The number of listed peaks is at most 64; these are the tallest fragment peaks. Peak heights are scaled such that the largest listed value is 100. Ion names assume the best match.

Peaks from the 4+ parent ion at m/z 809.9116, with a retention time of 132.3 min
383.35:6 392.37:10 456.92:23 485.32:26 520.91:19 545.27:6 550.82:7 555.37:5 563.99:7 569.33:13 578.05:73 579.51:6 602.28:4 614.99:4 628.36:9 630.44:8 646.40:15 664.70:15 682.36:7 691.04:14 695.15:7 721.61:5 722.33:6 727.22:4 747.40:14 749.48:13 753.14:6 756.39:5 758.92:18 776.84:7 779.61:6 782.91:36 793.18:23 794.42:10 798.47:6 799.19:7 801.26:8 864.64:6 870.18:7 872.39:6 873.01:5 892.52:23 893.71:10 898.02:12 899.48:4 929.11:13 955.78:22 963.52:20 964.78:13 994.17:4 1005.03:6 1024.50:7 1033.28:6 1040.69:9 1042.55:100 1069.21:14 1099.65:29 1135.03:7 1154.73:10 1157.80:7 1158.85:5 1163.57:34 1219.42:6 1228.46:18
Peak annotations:
m/z 630.44: y5
m/z 793.18: y6 +Y
m/z 892.52: y7 +V
m/z 963.52: y8 +A
m/z 550.82: y9²⁺ +H
m/z 1157.80: y10 +G
m/z 579.51: y10²⁺
m/z 1228.46: y11 +A
m/z 614.99: y11²⁺
m/z 779.61: y14²⁺ +DDV
m/z 872.39: y15²⁺ +W
m/z 929.11: y16²⁺ +L
m/z 1163.57: y21²⁺
m/z 964.78: y26³⁺
m/z 545.27: b3 +(+229.16)-DTV
m/z 646.40: b4 +T
m/z 392.37: b5²⁺ +H
m/z 456.92: b6²⁺ +E
m/z 485.32: b7²⁺ +G
m/z 520.91: b8²⁺ +A
m/z 578.05: b9²⁺ +N
m/z 691.04: b11²⁺ +PE
m/z 747.40: b12²⁺ +L
m/z 898.02: b14²⁺ +WD
m/z 955.78: b15²⁺ +D
m/z 1005.03: b16²⁺ +V
m/z 1040.69: b17²⁺ +A
m/z 1069.21: b18²⁺ +G
m/z 758.92: b19³⁺ +H
m/z 628.36: b4-H2O
m/z 893.71: y7 M+1
m/z 1158.85: y10 M+1
Top hit: (+229.16)-DTVTHEGANPELWDDVAGHAVYTLLQR
Match confidence: 0.99
Modified residues: a TMT 6/10/11-plex tag on the N-terminus; Chemical formula: C140[13C]4H219N38[15N]O46; Explained intensity: 57%; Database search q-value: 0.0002; Protein match: Eukaryotic translation initiation factor 4G (PAPYR_1561, A0ABQ8URW8); Location: 1006-1032; Precursor neutral mass: 3235.617 Da

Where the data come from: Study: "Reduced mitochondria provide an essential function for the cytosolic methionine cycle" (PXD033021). Species sampled: Paratrimastix pyriformis. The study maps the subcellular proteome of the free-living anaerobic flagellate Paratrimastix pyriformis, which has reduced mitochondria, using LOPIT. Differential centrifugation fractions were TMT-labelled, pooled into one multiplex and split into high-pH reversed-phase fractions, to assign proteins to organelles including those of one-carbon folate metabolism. Sample conditions: material: cells; tmt channels: differential centrifugation subcellular fractions (LOPIT). For digestion, trypsin was used. Instrument used: Orbitrap Fusion. Fragmentation used: CID. Fragment tolerance: 0.5 m/z.